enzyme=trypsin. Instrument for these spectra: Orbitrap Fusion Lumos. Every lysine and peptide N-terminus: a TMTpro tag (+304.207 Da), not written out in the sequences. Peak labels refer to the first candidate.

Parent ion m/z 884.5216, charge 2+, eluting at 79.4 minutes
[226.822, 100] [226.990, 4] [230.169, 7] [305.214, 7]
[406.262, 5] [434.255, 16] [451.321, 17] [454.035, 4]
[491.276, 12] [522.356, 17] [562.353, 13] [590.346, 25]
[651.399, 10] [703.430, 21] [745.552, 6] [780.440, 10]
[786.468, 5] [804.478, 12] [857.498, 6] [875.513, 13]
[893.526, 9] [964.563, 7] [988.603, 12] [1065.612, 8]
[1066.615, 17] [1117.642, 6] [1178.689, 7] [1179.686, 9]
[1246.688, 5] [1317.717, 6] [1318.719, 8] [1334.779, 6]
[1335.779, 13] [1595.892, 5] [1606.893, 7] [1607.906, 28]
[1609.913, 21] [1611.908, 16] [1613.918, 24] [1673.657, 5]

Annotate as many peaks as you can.
590.346,b3
703.430,b4
451.321,y1
522.356,y2
434.255,b1
562.353,a3
875.513,b6
491.276,b2
988.603,b7
804.478,b5
651.399,y3
780.440,y4
893.526,y5
1179.686,y8 iso1
1318.719,b10 iso1
1065.612,y7
964.563,y6
305.214,intact tag
1178.689,y8
857.498,b6-H2O
1117.642,b8
1317.717,b10
1334.779,y10
1246.688,b9
406.262,a1
786.468,b5-H2O

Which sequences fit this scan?
EGVITALEEAK, probability 99%

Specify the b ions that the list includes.
b1, b2, b3, b4, b5, b6, b7, b8, b9 and b10.